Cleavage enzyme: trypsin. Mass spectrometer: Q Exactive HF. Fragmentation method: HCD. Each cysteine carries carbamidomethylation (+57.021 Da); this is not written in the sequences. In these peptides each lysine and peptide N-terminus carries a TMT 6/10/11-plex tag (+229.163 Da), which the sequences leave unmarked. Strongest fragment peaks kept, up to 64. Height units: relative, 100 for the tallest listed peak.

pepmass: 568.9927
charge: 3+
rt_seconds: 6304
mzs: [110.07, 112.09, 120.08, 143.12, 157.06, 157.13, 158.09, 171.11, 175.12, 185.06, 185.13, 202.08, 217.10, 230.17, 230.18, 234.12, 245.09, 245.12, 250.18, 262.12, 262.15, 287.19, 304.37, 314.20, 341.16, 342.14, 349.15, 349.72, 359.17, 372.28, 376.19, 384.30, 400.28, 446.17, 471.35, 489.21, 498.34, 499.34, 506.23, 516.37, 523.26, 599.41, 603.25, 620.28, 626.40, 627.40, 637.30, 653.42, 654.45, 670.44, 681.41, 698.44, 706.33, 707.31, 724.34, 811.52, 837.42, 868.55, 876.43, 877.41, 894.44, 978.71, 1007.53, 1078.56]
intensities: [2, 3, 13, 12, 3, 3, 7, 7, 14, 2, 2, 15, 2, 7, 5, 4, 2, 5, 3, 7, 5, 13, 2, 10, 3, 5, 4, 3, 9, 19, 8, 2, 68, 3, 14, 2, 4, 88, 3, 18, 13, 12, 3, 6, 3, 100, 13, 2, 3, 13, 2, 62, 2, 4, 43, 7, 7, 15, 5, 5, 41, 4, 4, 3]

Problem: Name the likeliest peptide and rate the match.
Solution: GLVQALGLSNFNSR, 99%

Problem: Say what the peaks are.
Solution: b4 (627.40), b3 (499.34), b2 (400.28), b5 (698.44), y6 (724.34), y8 (894.44), a2 (372.28), internal SN (202.08), b7 (868.55), y1 (175.12), a3 (471.35), immonium F (120.08), b1 (287.19), y5 (637.30), y4 (523.26), a5 (670.44), a4 (599.41), internal LG-CO (143.12), y3-NH3 (359.17), y3 (376.19), y7 (837.42), b6 (811.52), internal NF (262.12), cleaved tag (230.17), y1-NH3 (158.09), internal LG (171.11), y5-NH3 (620.28), y2 (262.15), y8-H2O (876.43), y2-NH3 (245.12), y8-NH3 (877.41), y9 (1007.53), internal SNF (349.15), y6-NH3 (707.31), internal NF-CO (234.12), internal AL-CO (157.13), immonium R-NH3 (112.09), y10 (1078.56), y4-NH3 (506.23), internal AL (185.13), b5-NH3 (681.41), y6-H2O (706.33)